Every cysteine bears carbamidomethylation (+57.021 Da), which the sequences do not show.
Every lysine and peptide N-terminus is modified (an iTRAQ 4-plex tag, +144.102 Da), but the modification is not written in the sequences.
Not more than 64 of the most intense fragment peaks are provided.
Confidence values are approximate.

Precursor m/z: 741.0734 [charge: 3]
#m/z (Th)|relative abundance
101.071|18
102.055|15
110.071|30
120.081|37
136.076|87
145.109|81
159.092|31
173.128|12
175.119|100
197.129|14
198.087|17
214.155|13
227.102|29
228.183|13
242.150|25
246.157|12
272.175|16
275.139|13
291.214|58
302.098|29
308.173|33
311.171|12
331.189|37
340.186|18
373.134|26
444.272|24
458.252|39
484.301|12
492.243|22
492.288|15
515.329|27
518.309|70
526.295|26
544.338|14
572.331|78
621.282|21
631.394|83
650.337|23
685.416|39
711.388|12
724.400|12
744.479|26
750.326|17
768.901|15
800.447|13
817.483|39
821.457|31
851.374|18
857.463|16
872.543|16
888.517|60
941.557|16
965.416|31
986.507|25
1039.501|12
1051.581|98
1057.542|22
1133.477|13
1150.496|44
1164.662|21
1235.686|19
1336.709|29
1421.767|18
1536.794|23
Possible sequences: {"WLQIN[Deamidated]GEAIYASKPWR": "99%"}
PTMs: deamidation on N5
Mass error: +2.2 ppm
Backbone bonds with an ion: 13 of 15
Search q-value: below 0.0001
From protein: Tissue alpha-L-fucosidase (Fuca1, Q99LJ1)
Protein positions: 347-362
Precursor neutral mass: 2220.198 Da
Residues whose order the peaks leave open: S12-K13, P14-W15
Interpreted peaks: {"175.119": "y1", "458.252": "y3", "817.483": "y5", "888.517": "y6", "1051.581": "y7", "526.295": "y7^2+", "1164.662": "y8", "1421.767": "y11", "711.388": "y11^2+", "1536.794": "y12", "768.901": "y12^2+", "331.189": "b1", "444.272": "b2", "572.331": "b3", "685.416": "b4", "800.447": "b5", "857.463": "b6", "986.507": "b7", "1057.542": "b8", "544.338": "a3", "214.155": "internal-LQ-CO", "242.150": "internal-LQ", "302.098": "internal-N[Deamidated]GE", "373.134": "internal-N[Deamidated]GEA", "101.071": "immonium Q", "102.055": "immonium E", "136.076": "immonium Y", "159.092": "immonium W", "145.109": "intact tag"}

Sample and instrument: Derived from Mus musculus. enzyme=trypsin. The peptides were measured on Q Exactive.